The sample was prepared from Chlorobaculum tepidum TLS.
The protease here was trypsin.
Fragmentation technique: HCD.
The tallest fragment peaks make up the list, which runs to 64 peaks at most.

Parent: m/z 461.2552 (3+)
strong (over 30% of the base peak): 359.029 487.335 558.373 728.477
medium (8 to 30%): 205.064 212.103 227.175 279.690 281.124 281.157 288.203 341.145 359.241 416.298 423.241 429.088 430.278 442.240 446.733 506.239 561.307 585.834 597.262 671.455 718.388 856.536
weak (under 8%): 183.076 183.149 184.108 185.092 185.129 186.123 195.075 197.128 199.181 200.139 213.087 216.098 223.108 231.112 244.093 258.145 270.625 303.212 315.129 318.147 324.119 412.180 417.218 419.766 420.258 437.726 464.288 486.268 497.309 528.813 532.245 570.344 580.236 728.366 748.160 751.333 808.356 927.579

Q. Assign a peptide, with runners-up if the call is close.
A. GGPNEAQGLAAIRK
Match confidence: confident, 99%
Lower-ranked matches: none

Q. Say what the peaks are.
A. 184.108 (a3), 185.129 (LA internal), 200.139 (y3-NH3^2), 212.103 (b3), 216.098 (NE-CO internal), 244.093 (NE internal), 279.690 (y5^2), 303.212 (y2), 315.129 (NEA internal), 341.145 (PNE internal), 412.180 (PNEA internal), 416.298 (y3), 420.258 (y8-NH3^2), 423.241 (y12^3), 464.288 (y9^2), 487.335 (y4), 528.813 (y10^2), 558.373 (y5), 585.834 (y11^2), 597.262 (PNEAQG internal), 671.455 (y6), 728.477 (y7), 856.536 (y8), 927.579 (y9)